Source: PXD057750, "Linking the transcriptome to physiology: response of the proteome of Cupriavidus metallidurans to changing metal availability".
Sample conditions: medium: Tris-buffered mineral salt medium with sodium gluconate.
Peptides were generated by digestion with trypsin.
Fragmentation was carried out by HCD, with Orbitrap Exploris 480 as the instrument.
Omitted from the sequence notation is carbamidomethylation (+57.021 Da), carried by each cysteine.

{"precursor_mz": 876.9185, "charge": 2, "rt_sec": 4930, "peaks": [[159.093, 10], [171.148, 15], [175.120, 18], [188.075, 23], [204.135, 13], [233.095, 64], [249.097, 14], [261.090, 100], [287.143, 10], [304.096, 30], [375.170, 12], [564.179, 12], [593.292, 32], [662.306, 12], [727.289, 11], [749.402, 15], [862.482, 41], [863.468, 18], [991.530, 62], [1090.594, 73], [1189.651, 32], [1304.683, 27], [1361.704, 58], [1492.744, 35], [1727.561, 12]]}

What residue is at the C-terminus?
Lysine (K).

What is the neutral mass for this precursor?
1751.822 Da, from (m/z − 1.00728) × 2.

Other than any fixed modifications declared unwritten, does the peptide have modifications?
Modifications to report: none.

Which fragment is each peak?
- y2, 204.135
- y5, 593.292
- y6, 749.402
- y7, 862.482
- y8, 991.530
- y9, 1090.594
- y10, 1189.651
- y11, 1304.683
- y12, 1361.704
- y13, 1492.744
- b2, 261.090
- b5, 564.179
- a2, 233.095
- internal MGD, 304.096

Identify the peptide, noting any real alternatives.
MEMGDVVELRPYEGK (99%)

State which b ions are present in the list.
b2 and b5.

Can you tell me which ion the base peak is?
The peak at m/z 261.090 is b2: the first 2 residues (ME), charge 1+.

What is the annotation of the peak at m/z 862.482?
You are looking at y7 at m/z 862.482, which corresponds to the last 7 residues (LRPYEGK), charge 1+.